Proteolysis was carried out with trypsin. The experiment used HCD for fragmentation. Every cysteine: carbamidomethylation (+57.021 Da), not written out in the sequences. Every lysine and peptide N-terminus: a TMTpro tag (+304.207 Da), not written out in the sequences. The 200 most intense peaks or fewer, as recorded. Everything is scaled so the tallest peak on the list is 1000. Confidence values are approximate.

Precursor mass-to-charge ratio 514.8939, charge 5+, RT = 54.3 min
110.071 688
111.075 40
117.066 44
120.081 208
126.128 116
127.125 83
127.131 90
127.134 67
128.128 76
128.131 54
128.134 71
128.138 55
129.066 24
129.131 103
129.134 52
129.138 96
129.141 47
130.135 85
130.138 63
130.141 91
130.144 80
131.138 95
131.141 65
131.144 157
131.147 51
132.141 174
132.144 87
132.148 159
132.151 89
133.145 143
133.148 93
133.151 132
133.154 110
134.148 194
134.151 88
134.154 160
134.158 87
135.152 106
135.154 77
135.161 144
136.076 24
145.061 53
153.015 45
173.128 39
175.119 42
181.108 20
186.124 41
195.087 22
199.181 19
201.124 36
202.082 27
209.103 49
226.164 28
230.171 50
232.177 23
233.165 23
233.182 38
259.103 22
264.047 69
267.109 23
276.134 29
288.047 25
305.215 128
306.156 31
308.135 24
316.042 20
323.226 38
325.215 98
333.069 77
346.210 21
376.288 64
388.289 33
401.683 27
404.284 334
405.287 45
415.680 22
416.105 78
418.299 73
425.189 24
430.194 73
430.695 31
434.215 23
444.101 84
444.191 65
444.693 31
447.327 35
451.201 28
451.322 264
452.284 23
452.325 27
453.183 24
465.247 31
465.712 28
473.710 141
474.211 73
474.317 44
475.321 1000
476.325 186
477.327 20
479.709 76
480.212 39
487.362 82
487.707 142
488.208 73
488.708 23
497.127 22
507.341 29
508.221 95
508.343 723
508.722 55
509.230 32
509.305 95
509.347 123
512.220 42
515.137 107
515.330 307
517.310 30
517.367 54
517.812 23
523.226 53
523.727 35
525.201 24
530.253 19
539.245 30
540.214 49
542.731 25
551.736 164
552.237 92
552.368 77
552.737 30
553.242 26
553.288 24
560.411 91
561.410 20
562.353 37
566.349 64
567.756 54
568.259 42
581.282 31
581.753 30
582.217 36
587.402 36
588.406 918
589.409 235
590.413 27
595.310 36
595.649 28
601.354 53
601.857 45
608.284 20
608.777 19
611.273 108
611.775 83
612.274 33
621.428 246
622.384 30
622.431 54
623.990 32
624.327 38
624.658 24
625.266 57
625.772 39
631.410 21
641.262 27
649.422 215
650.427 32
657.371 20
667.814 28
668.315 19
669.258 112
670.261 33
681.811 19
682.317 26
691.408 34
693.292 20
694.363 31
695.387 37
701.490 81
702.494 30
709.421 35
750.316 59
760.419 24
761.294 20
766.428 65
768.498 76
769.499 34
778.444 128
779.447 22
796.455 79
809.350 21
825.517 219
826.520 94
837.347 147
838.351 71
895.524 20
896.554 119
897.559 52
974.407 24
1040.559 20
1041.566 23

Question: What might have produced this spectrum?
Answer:
1) VALLSGGGSGHEPAHAGFIGK	very strong, 99%

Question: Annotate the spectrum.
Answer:
y1 451.32
y1^2 226.16
y2 508.34
y3 621.43
y4 768.50
y5 825.52
y6 896.55
y7^2 517.31
y9^2 601.35
y17^3 623.99
b1 404.28
b2 475.32
b3 588.41
b4 701.49
y10-NH3^2 657.37
b14-H2O^2 760.42
a1 376.29
a2 447.33
a3 560.41
int SG-CO 117.07
int AG 129.07
int SG 145.06
int LS-CO 173.13
int AH-CO 181.11
int GH 195.09
int LS 201.12
int SGG 202.08
int AH 209.10
int SGGG 259.10
int HE 267.11
int AGF 276.13
int PAH 306.16
int PAHAG 434.22
int PAHAGF 581.28
H immonium 110.07
F immonium 120.08
tag ion 305.22
reporter 126.13
reporter 127.13
reporter 127.13
reporter 127.13
reporter 128.13
reporter 128.13
reporter 128.13
reporter 128.14
reporter 129.13
reporter 129.13
reporter 129.14
reporter 129.14
reporter 130.14
reporter 130.14
reporter 130.14
reporter 130.14
reporter 131.14
reporter 131.14
reporter 131.14
reporter 131.15
reporter 132.14
reporter 132.14
reporter 132.15
reporter 132.15
reporter 133.15
reporter 133.15
reporter 133.15
reporter 133.15
reporter 134.15
reporter 134.15
reporter 134.15
reporter 134.16
reporter 135.15
reporter 135.15
reporter 135.16
H immonium+i 111.08
b1+i 405.29
y1+i 452.33
b2+i 476.33
b2+2i 477.33
y7^2+i 517.81
a3+i 561.41
b3+i 589.41
b3+2i 590.41
y9^2+i 601.86
y3+i 622.43
y17^3+i 624.33
y17^3+2i 624.66
b4+i 702.49
y4+i 769.50
y5+i 826.52
y6+i 897.56

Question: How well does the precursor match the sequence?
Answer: With a calculated m/z of 514.8925, the error comes to +2.7 ppm.

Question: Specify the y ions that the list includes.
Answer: y1, y2, y3, y4, y5, y6, y7, y9 and y17.

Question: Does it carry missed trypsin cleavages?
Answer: No missed sites.